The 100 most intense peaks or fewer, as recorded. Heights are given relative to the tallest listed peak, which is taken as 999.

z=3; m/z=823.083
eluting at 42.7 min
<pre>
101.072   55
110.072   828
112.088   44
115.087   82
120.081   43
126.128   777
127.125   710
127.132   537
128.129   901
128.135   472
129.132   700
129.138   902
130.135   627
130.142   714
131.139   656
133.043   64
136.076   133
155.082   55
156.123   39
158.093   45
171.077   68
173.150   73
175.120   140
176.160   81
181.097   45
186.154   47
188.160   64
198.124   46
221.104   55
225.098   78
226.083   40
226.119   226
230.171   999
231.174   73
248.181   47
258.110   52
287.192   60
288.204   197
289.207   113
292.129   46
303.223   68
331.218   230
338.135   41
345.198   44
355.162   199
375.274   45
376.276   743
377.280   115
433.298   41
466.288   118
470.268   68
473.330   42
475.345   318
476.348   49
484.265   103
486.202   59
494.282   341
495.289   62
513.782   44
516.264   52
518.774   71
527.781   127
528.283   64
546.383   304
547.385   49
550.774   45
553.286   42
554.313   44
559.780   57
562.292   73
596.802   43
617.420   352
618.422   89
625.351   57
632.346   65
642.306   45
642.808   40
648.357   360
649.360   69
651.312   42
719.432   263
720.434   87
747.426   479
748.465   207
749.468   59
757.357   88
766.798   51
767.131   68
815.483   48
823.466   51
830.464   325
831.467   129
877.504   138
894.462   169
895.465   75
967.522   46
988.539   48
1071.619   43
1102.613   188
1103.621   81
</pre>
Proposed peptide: (+229.16)-TYPGVM(+15.99)HSSC(+57.02)PQEMAAVK(+229.16)
How sure: 99%
Mods: a TMT 6/10/11-plex tag on the N-terminus, oxidation on M6, carbamidomethylation on C10 and a TMT 6/10/11-plex tag on K18
Formula: C100[13C]8H173N25[15N]2O32S3
Theoretical neutral mass: 2466.2111 Da
Bonds covered: 14 of 17
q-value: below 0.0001
Neutral mass: 2466.227 Da
Fragment assignments: 376.276 is y1, 475.345 is y2, 546.383 is y3, 617.420 is y4, 748.465 is y5, 877.504 is y6, 1102.613 is y8, 331.218 is b1, 494.282 is b2, 648.357 is b4, 747.426 is b5, 894.462 is b6, 516.264 is b7(2+), 559.780 is b8(2+), 988.539 is y7-NH3, 830.464 is b6-CH4SO, 967.522 is b7-CH4SO, 550.774 is b8-H2O(2+), 303.223 is a1, 466.288 is a2, 719.432 is a5, 155.082 is PG internal, 198.124 is PQ-CO internal, 225.098 is HS internal, 226.119 is PQ internal, 258.110 is QE internal, 355.162 is PQE internal, 486.202 is PQEM internal, 101.072 is imm Q, 110.072 is imm H, 133.043 is imm C(cam), 136.076 is imm Y, 230.171 is tag ion, 126.128 is reporter ion, 127.125 is reporter ion, 127.132 is reporter ion, 128.129 is reporter ion, 128.135 is reporter ion, 129.132 is reporter ion, 129.138 is reporter ion, 130.135 is reporter ion, 130.142 is reporter ion, 131.139 is reporter ion, 231.174 is tag ion 13C, 377.280 is y1 13C, 476.348 is y2 13C, 495.289 is b2 13C, 547.385 is y3 13C, 618.422 is y4 13C, 649.360 is b4 13C, 720.434 is a5 13C, 749.468 is y5 13C, 831.467 is b6-CH4SO 13C, 895.465 is b6 13C, 1103.621 is y8 13C

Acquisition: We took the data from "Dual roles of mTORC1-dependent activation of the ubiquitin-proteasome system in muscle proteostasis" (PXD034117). The sample was sourced from Mus musculus. The sample: material: skeletal muscle. Protease used: trypsin. MS used: Q Exactive HF.